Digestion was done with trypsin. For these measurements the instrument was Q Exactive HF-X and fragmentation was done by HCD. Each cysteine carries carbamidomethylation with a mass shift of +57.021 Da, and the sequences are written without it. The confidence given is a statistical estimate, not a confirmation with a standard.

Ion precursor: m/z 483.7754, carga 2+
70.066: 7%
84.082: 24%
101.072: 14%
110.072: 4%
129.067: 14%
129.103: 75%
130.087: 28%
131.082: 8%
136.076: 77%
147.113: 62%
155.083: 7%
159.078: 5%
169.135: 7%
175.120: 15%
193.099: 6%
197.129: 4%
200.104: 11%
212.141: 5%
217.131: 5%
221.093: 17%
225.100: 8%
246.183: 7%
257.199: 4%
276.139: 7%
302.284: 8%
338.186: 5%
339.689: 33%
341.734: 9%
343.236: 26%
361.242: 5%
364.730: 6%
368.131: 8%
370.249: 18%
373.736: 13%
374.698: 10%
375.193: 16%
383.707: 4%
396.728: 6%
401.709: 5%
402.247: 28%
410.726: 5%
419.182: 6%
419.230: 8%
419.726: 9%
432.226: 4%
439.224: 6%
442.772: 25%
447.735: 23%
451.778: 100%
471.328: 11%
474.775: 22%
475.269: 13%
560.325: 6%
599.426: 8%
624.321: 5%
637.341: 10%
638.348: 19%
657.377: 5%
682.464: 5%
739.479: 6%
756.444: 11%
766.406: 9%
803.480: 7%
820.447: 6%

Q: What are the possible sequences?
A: YGM[+15.9949]KKPVK [0.99]

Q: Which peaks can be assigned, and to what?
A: 70.066: immonium P | 84.082: immonium K-NH3 | 129.103: y1-H2O | 130.087: y1-NH3 | 136.076: immonium Y | 147.113: y1 | 193.099: a2 | 221.093: b2 | 246.183: y2 | 341.734: y6-CH4SO 2+ | 343.236: y3 | 368.131: b3 | 370.249: y7-CH4SO 2+ | 373.736: y6 2+ | 402.247: y7 2+ | 410.726: b7 2+ | 432.226: b4-CH4SO | 451.778: parent-CH4SO 2+ | 471.328: y4 | 474.775: parent-H2O 2+ | 475.269: parent-NH3 2+ | 560.325: b5-CH4SO | 599.426: y5 | 624.321: b5 | 657.377: b6-CH4SO | 682.464: y6-CH4SO | 756.444: b7-CH4SO | 803.480: y7 | 820.447: b7

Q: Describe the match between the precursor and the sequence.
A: The m/z should be 483.7757 in theory, so the error is -0.6 ppm.

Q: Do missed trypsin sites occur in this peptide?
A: 1 left uncut: after K4.

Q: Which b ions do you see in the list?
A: b2, b3, b5 and b7.

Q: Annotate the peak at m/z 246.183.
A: It is y2 at m/z 246.183: the last 2 residues (VK), charge 1+.